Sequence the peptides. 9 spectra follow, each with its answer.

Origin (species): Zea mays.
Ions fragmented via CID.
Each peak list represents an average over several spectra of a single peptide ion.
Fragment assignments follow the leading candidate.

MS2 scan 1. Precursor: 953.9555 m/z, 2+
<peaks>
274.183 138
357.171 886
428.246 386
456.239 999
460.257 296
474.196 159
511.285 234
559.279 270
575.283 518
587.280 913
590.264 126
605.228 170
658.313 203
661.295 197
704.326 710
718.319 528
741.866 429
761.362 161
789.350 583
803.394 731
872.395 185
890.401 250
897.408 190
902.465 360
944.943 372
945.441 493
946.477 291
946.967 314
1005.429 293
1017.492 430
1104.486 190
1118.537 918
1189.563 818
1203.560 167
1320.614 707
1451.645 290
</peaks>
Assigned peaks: 274.183 [y2 +VR]; 460.257 [y3 +W]; 575.283 [y4 +D]; 704.326 [y5 +E]; 803.394 [y6 +V]; 902.465 [y7 +V]; 1017.492 [y8 +D]; 1118.537 [y9 +T]; 1189.563 [y10 +A]; 1320.614 [y11 +M]; 1451.645 [y12 +M]; 897.408 [y15²⁺ +QDV]; 357.171 [b3 +LQD]; 456.239 [b4 +V]; 587.280 [b5 +M]; 718.319 [b6 +M]; 789.350 [b7 +A]; 890.401 [b8 +T]; 1005.429 [b9 +D]; 1104.486 [b10 +V]; 1203.560 [b11 +V]; 872.395 [b8-H2O]; 428.246 [a4]; 559.279 [a5]; 761.362 [a7]; 944.943 [p-H2O²⁺]; 945.441 [p-NH3²⁺]; 474.196 [QDVM internal]
Best hit: LQDVMMATDVVEDWVR
Est. probability: 99%
Lower-ranked matches: n/a
Chemical formula: C82H131N21O27S2

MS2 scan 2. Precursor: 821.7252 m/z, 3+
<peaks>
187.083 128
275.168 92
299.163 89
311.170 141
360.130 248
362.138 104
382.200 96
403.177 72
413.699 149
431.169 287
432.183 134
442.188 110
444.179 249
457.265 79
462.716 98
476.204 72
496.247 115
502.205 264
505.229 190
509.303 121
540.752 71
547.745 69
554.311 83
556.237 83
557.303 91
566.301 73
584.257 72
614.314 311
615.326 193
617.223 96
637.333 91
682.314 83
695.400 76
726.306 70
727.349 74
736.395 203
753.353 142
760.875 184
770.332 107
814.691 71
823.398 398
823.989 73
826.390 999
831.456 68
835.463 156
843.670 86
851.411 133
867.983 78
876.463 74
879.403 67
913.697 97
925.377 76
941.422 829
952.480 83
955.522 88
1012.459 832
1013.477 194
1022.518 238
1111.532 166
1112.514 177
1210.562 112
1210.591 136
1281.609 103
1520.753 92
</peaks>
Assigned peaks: 557.303 [y5]; 614.314 [y6 +G]; 826.390 [y8 +PD]; 413.699 [y8²⁺]; 941.422 [y9 +D]; 1012.459 [y10 +A]; 1111.532 [y11 +V]; 1210.591 [y12 +V]; 1281.609 [y13 +A]; 1520.753 [y16 +PAA]; 760.875 [y16²⁺]; 360.130 [b2 +[Acetyl]-MW]; 431.169 [b3 +A]; 502.205 [b4 +A]; 617.223 [b5 +D]; 547.745 [y11-NH3²⁺]; 823.398 [y18-NH3²⁺]; 925.377 [b9-H2O]; 403.177 [a3]; 311.170 [AAPA internal]; 444.179 [WAAD internal]; 509.303 [PAAAVV internal]; 615.326 [y6 iso1]; 1013.477 [y10 iso1]
Best hit: [Acetyl]-MWAADPSAAPAAAVVADPDGPDAVR
Est. probability: 99%
Lower-ranked matches: n/a
Chemical formula: C107H163N29O36S

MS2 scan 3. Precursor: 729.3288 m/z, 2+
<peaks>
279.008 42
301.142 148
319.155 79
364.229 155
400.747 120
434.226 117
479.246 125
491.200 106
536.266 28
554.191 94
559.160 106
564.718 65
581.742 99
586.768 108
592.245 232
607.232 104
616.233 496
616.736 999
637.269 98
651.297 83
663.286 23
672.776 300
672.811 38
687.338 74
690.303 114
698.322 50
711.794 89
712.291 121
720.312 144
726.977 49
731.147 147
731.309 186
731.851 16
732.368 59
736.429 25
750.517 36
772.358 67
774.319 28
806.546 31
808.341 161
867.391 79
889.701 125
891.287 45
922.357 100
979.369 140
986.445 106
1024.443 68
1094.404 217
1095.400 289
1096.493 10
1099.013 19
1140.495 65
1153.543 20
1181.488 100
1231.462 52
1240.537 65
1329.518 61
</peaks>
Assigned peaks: 319.155 [y3 +DGK]; 491.200 [y5 +GD]; 592.245 [y6 +T]; 663.286 [y7 +A]; 922.357 [y10 +N[Deamidated]GS]; 979.369 [y11 +G]; 1094.404 [y12 +N[Deamidated]]; 1231.462 [y13 +H]; 616.233 [y13²⁺]; 672.776 [y14²⁺ +I]; 364.229 [b3 +LIH]; 479.246 [b4 +N[Deamidated]]; 536.266 [b5 +G]; 651.297 [b6 +N[Deamidated]]; 1024.443 [b11]; 301.142 [y3-H2O]; 607.232 [y13-H2O²⁺]; 690.303 [b7-H2O]; 720.312 [p-H2O²⁺]; 1095.400 [y12 iso1]
Best hit: LIHN[Deamidated]GN[Deamidated]GSATGDDGK
Est. probability: 99%
Lower-ranked matches: n/a
Chemical formula: C58H92N18O26

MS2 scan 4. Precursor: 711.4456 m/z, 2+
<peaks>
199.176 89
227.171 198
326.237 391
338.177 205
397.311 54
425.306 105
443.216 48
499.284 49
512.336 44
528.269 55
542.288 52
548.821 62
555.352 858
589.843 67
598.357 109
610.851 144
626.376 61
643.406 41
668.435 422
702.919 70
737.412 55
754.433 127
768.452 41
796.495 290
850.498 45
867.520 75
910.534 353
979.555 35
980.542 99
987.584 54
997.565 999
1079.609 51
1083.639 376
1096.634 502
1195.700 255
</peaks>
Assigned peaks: 555.352 [y5]; 668.435 [y6 +L]; 796.495 [y7 +Q]; 910.534 [y8 +N]; 997.565 [y9 +S]; 499.284 [y9²⁺]; 1096.634 [y10 +V]; 548.821 [y10²⁺]; 1195.700 [y11 +V]; 598.357 [y11²⁺]; 227.171 [b2 +LI]; 326.237 [b3 +V]; 425.306 [b4 +V]; 512.336 [b5 +S]; 626.376 [b6 +N]; 754.433 [b7 +Q]; 867.520 [b8 +L]; 979.555 [y9-H2O]; 980.542 [y9-NH3]; 1079.609 [y10-NH3]; 589.843 [y11-NH3²⁺]; 737.412 [b7-NH3]; 850.498 [b8-NH3]; 199.176 [a2]; 397.311 [a4]; 702.919 [p-NH3²⁺]; 443.216 [SNQL internal]
Best hit: LIVVSNQLPIVAR
Est. probability: 99%
Lower-ranked matches: n/a
Chemical formula: C65H116N18O17

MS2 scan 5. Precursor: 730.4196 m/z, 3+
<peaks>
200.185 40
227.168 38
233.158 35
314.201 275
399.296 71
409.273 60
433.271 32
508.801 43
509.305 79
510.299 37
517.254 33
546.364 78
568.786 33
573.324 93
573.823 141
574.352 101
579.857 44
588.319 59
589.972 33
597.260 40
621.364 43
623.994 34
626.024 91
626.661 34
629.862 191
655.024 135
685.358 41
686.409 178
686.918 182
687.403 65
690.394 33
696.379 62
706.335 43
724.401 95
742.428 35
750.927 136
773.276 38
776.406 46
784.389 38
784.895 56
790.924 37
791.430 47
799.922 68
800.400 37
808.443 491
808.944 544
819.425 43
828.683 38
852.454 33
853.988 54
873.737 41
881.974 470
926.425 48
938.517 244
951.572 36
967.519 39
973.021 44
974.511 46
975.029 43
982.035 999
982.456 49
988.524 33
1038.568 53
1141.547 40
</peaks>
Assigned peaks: 508.801 [y8²⁺]; 573.324 [y9²⁺ +E]; 629.862 [y10²⁺ +I]; 686.409 [y11²⁺ +L]; 750.927 [y12²⁺ +E]; 808.443 [y13²⁺ +D]; 881.974 [y14²⁺ +F]; 938.517 [y15²⁺ +L]; 982.035 [y16²⁺ +S]; 655.024 [y16³⁺]; 1038.568 [y17²⁺ +I]; 227.168 [b2 +LI]; 314.201 [b3 +S]; 574.352 [b5 +LF]; 621.364 [y10-NH3²⁺]; 742.428 [y12-NH3²⁺]; 799.922 [y13-NH3²⁺]; 973.021 [y16-H2O²⁺]; 409.273 [b4-H2O]; 800.400 [b7-H2O]; 546.364 [a5]; 724.401 [p-H2O³⁺]; 686.918 [y11²⁺ iso1]; 808.944 [y13²⁺ iso1]
Best hit: LISLFDELIEPQHLRPIR
Est. probability: 99%
Lower-ranked matches: n/a
Chemical formula: C101H165N27O27

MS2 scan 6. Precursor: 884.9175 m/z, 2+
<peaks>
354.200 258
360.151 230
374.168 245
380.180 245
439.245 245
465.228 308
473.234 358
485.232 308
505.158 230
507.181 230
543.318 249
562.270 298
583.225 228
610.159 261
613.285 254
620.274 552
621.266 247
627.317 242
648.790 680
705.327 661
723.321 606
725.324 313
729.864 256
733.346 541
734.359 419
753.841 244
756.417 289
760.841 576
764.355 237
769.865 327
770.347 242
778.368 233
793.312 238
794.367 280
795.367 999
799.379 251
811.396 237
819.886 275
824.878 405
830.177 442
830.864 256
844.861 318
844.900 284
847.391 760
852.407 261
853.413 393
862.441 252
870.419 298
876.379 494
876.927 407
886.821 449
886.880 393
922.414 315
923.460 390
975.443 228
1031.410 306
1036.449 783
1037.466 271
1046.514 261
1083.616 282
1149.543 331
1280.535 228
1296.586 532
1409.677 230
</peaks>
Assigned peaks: 723.321 [y6]; 794.367 [y7 +A]; 922.414 [y8 +Q]; 1036.449 [y9 +N]; 1149.543 [y10 +I]; 1296.586 [y11 +M[Oxidation]]; 648.790 [y11²⁺]; 1409.677 [y12 +I]; 705.327 [y12²⁺]; 769.865 [y13²⁺ +E]; 360.151 [b3 +MVE]; 473.234 [b4 +I]; 620.274 [b5 +M[Oxidation]]; 733.346 [b6 +I]; 847.391 [b7 +N]; 975.443 [b8 +Q]; 1046.514 [b9 +A]; 760.841 [y13-H2O²⁺]; 876.379 [p-NH3²⁺]; 621.266 [b5 iso1]; 734.359 [b6 iso1]; 1037.466 [y9 iso1]
Best hit: MVEIM[Oxidation]INQASTC[Carbamidomethyl]DLK
Est. probability: 99%
Lower-ranked matches: n/a
Chemical formula: C72H125N19O26S3

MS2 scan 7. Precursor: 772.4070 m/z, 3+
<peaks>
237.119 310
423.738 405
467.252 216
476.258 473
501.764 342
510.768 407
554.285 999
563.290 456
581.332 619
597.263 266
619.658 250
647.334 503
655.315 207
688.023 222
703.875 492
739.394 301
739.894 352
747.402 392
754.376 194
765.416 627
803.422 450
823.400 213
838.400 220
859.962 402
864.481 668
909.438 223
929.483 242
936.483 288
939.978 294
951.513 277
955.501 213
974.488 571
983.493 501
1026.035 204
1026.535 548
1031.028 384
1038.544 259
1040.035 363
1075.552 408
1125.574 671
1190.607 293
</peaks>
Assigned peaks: 237.119 [y2 +AF]; 597.263 [y5 +C[Carbamidomethyl]SL]; 838.400 [y7 +QL]; 909.438 [y8 +A]; 1190.607 [y11 +PAL]; 581.332 [b5]; 765.416 [b7 +PS]; 864.481 [b8 +V]; 951.513 [b9 +S]; 476.258 [b9²⁺]; 1038.544 [b10 +S]; 1125.574 [b11 +S]; 563.290 [b11²⁺]; 647.334 [b13²⁺ +PA]; 703.875 [b14²⁺ +L]; 739.394 [b15²⁺ +A]; 803.422 [b16²⁺ +Q]; 859.962 [b17²⁺ +L]; 939.978 [b18²⁺ +C[Carbamidomethyl]]; 983.493 [b19²⁺ +S]; 1040.035 [b20²⁺ +L]; 1075.552 [b21²⁺ +A]; 747.402 [b7-H2O]; 423.738 [b8-H2O²⁺]; 467.252 [b9-H2O²⁺]; 510.768 [b10-H2O²⁺]; 554.285 [b11-H2O²⁺]; 974.488 [b19-H2O²⁺]; 1031.028 [b20-H2O²⁺]; 739.894 [b15²⁺ iso1]
Best hit: LRPVDPSVSSSPALAQLC[Carbamidomethyl]SLAF
Est. probability: 99%
Lower-ranked matches: n/a
Chemical formula: C102H167N27O32S

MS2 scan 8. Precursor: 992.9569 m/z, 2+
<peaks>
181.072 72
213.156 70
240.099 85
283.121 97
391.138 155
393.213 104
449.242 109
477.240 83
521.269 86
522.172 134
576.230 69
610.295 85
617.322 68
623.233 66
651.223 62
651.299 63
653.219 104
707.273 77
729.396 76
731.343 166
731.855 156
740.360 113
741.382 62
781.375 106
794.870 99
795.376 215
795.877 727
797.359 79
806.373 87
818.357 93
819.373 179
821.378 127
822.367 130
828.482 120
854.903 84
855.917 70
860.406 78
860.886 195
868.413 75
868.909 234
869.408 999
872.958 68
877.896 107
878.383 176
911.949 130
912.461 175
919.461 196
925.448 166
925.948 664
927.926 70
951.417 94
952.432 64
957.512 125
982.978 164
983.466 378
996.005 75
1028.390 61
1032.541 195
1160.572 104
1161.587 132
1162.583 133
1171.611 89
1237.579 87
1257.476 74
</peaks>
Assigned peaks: 729.396 [y7]; 828.482 [y8 +V]; 957.512 [y9 +E]; 1171.611 [y11 +DV]; 877.896 [y15²⁺]; 391.138 [b3 +MVC[Carbamidomethyl]]; 522.172 [b4 +M]; 651.223 [b5 +E]; 1028.390 [b8 +YDV]; 868.909 [y15-H2O²⁺]; 869.408 [y15-NH3²⁺]; 623.233 [a5]
Best hit: MVC[Carbamidomethyl]MEYDVEVLESGPVK
Est. probability: 99%
Lower-ranked matches: n/a
Chemical formula: C85H137N19O29S3

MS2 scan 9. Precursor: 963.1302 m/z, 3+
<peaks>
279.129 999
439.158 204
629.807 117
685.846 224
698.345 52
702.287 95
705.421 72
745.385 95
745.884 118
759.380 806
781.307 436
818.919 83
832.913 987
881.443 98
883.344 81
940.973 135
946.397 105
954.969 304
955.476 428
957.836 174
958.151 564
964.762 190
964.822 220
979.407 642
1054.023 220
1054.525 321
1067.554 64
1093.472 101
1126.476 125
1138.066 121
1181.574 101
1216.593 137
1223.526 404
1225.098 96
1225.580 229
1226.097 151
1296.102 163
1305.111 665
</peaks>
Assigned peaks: 279.129 [y2 +PY]; 439.158 [y3 +C[Carbamidomethyl]]; 781.307 [y7]; 979.407 [y9 +PT]; 1126.476 [y10 +F]; 1223.526 [y11 +P]; 705.421 [b6]; 685.846 [b12²⁺]; 759.380 [b13²⁺ +F]; 832.913 [b14²⁺ +F]; 881.443 [b15²⁺ +P]; 954.969 [b16²⁺ +F]; 1054.023 [b18²⁺ +PT]; 1138.066 [b20²⁺ +PA]; 1181.574 [b21²⁺ +S]; 1225.098 [b22²⁺ +S]; 1305.111 [b23²⁺ +C[Carbamidomethyl]]; 1216.593 [b22-NH3²⁺]; 1296.102 [b23-H2O²⁺]; 955.476 [b16²⁺ iso1]; 1054.525 [b18²⁺ iso1]; 1225.580 [b22²⁺ iso1]; 1226.097 [b22²⁺ iso2]
Best hit: LLDLHLHANDDLFFPFPTPASSC[Carbamidomethyl]PY
Est. probability: 90%
Lower-ranked matches: n/a
Chemical formula: C135H191N31O38S